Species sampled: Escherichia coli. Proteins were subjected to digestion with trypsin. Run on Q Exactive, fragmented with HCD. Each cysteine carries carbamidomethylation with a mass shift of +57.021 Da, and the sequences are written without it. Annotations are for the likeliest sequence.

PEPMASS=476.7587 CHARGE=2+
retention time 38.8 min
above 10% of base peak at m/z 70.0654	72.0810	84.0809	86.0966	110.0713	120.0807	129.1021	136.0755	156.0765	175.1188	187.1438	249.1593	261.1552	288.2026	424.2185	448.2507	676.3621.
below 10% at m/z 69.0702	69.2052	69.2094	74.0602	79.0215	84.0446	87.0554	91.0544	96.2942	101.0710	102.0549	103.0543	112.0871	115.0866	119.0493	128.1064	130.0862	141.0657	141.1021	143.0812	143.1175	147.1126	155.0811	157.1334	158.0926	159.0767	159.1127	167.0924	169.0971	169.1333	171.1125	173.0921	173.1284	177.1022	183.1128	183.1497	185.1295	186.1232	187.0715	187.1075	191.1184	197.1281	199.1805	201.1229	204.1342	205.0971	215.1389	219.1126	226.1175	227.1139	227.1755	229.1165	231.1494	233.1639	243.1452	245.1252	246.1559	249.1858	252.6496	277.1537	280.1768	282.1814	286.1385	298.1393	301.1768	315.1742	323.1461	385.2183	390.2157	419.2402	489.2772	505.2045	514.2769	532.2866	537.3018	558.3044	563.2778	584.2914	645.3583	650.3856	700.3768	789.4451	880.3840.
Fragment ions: [(175.12, "y1 +R"), (448.25, "y4 +SVS"), (563.28, "y5 +D"), (676.36, "y6 +L"), (789.45, "y7 +L"), (277.15, "b2 +YL"), (158.09, "y1-NH3"), (245.13, "y2-NH3"), (249.16, "a2"), (72.08, "imm(V)"), (86.10, "imm(L/I)"), (112.09, "imm(R-NH3)"), (136.08, "imm(Y)")]
What it could be:
- YLLDSVSR: near certain, 99%
Molecular formula: C42H69N11O14
Calculated monoisotopic mass: 951.5025 Da
Bond coverage: 5 of 7
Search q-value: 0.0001
Protein's organism: Escherichia coli
Neutral mass: 951.503 Da